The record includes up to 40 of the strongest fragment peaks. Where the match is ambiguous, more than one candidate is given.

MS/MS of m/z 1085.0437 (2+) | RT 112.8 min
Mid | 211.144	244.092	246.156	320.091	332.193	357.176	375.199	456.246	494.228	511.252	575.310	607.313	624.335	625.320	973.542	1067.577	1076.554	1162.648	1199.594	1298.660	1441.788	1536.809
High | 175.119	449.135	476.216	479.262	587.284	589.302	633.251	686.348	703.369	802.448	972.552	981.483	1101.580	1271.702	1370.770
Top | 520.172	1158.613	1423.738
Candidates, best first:
1. [Carbamidomethyl]-DM[Oxidation]EALLPLMNMVIYSIDK | 40%
2. anything else | 60%
Peak labels: b2 320.091; b3 449.135; b4 520.172; y5 625.320; b5 633.251; y12-H2O++ 703.369; y12 1423.738; y13 1536.809

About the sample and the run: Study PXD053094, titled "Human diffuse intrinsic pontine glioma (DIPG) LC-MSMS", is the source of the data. The sample was obtained from Homo sapiens. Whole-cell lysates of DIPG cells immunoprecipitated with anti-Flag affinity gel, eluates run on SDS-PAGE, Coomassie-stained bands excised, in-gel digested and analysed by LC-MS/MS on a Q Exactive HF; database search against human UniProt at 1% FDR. Conditions of this sample: material: anti-Flag immunoprecipitate from whole-cell lysate; extract: Flag affinity pull-down, SDS-PAGE gel bands. Proteolysis: trypsin. The spectra come from Q Exactive HF, and fragmentation was by HCD.